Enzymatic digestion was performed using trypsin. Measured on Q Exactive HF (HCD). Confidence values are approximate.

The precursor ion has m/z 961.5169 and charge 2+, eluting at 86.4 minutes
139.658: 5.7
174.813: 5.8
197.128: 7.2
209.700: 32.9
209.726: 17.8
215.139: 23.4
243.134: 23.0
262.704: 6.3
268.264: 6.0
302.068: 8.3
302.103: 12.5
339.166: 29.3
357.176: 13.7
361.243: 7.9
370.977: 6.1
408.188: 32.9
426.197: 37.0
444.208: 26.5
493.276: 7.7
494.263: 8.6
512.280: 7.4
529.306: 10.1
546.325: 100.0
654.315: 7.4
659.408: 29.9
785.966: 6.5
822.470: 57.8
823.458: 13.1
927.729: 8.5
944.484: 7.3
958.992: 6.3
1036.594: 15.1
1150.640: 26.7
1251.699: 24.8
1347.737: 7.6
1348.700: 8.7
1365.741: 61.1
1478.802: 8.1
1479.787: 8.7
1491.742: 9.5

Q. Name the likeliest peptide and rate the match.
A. ELNSLNTNTIYIGQTLK
Posterior probability: 99%

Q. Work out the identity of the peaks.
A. 546.325 = y5, 1365.741 = y12, 822.470 = y7, 426.197 = b4-H2O, 659.408 = y6, 339.166 = b3-H2O, 1150.640 = y10, 444.208 = b4, 1251.699 = y11, 215.139 = a2, 243.134 = b2, 1036.594 = y9, 357.176 = b3, 529.306 = y5-NH3, 1348.700 = y12-NH3, 1478.802 = y13, 361.243 = y3, 1347.737 = y12-H2O, 654.315 = b6-NH3

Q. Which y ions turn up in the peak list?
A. y3, y5, y6, y7, y9, y10, y11, y12 and y13.

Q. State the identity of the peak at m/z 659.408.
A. The peak at m/z 659.408 is y6: the last 6 residues (IGQTLK), charge 1+.

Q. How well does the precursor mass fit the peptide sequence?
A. From the calculated m/z, 961.5151, an error of +1.9 ppm follows.

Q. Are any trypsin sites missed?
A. No, none.